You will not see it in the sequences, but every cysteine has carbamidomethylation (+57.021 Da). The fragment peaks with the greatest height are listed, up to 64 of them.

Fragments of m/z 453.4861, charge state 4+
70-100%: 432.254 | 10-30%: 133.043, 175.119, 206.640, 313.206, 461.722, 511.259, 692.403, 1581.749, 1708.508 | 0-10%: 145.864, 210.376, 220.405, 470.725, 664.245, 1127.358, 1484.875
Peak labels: imm C(cam) at 133.043 | y1 at 175.119 | y4 at 432.254 | b9^2 at 461.722 | b10^2 at 511.259
Rank 1: SSHKPGNDVVCVVSAVR
How sure: very likely, 90%
Mods: only the fixed ones
Theoretical neutral mass: 1809.9156 Da
Precursor mass error: -0.1 ppm
Intensity explained: 57%
Backbone bonds with an ion: 4 of 16
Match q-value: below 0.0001
Organism: Nitrososphaera viennensis
Neutral mass: 1809.915 Da
Order not shown by the fragments: S1-V9, C11-V13, S14-V16

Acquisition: The sample is from Nitrososphaera viennensis EN76. Sample details: strain: EN76; material: cells; treatment: copper limitation (TETA chelator); time: 13 days; extract: TRIzol protein extract. The peptides result from digestion with trypsin. MS instrument: Q Exactive Plus. The peak lists were processed by MaxQuant, which moves fragments of known charge to their 1+ m/z.